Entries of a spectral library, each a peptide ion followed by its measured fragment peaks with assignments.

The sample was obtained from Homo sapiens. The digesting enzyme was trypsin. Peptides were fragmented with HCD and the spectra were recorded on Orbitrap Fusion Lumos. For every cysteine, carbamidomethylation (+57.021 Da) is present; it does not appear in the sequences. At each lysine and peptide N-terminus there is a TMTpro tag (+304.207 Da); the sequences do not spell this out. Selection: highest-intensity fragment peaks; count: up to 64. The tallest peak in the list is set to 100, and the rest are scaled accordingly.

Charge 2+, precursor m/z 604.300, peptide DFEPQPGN
110.071 5
115.087 6
155.082 23 int(PG)
156.077 6
173.056 5 y2-17
178.406 35
178.413 10
190.082 12 y2
198.124 2 int(PQ-28)
209.092 3
226.118 15 int(PQ)
230.170 11
232.177 3
233.180 5
245.077 3
269.124 2 y3-18
270.108 10 y3-17
287.135 100 y3
305.214 8 cleaved tag
323.225 2
388.288 2
420.241 24 b1
440.283 2
451.320 10
465.245 3
495.219 3 y5-17
539.315 6 a2
559.803 3
562.350 2
567.310 22 b2
579.377 3
616.345 2
649.422 3
650.325 3
650.425 3
668.357 13 a3
673.412 3
678.341 4 b3-18
680.373 3
692.463 2
696.352 78 b3
753.425 2
753.926 3
791.448 2
793.405 10 b4
810.431 13
824.965 8
825.461 18
827.467 12
827.970 16
893.468 23 a5
905.451 2
921.462 39 b5
958.457 2
963.479 2
1046.492 5
1047.488 8
1050.502 3
1051.501 3
1052.509 9
1072.541 2
1075.556 2
1185.676 2
1199.600 2
Confidence: 99%

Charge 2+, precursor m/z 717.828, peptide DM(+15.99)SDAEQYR
136.076 2 immonium Y
158.092 1 y1-17
175.119 5 y1
178.404 4
178.411 8
230.170 2
321.156 2 y2-17
392.247 7 a1
420.242 4 b1
466.241 4 y3
487.262 1
663.816 2
666.321 15 y5
676.824 2
685.829 100 p-64(2+)
705.339 6 b4-64
710.317 3
769.336 2 b4
776.373 1 b5-64
781.348 2 y6
840.376 1 b5
851.353 1 y7-17
868.379 2 y7
876.349 3
905.417 4 b6-64
951.416 10 y8-64
969.415 1 b6
1015.415 2 y8
1033.476 3 b7-64
1066.443 1
1097.474 1 b7
1141.489 2
1192.492 1
1193.492 1
1197.512 1
1198.510 2
1208.517 3
1209.515 10
1210.514 13
1213.525 9
1214.528 11
1215.532 14
1240.515 1
1243.526 1
1273.512 3
1274.512 3
1274.612 1
1275.612 1
1277.522 2
1278.527 3
1279.530 4
1280.629 1
Confidence: 99%

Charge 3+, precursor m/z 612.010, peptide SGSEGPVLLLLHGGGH
110.071 3 immonium H
156.076 4 y1
169.133 6
178.408 100
187.108 1
199.180 1
228.134 1
230.113 1
232.603 2 y5(2+)
244.092 1
251.150 1
270.119 1 y3
277.085 1
281.680 1
305.214 3 cleaved tag
309.130 3 y4-18
324.169 2
327.141 8 y4
328.209 2
345.140 2
352.680 2
355.070 2
357.067 3
361.685 2
388.239 3
390.303 2
401.205 1
404.283 5
410.212 5
418.298 12
445.749 2
451.320 7
459.747 3
464.200 8 y5
487.271 2
516.288 1
518.290 2 b3-18
536.300 3 b3
549.281 2
561.369 1
562.352 4
577.283 6 y6
579.378 7
602.383 2
628.435 7
664.306 4
665.342 5 b4
673.420 3
678.445 1
690.368 5 y7
704.355 2 b5-18
722.363 24 b5
763.376 4
775.469 2
787.462 4
803.451 7 y8
862.444 2
890.492 2 a7
916.536 4 y9
918.484 8 b7
928.821 1
949.475 6
1031.569 3 b8
1820.588 3
Confidence: 99%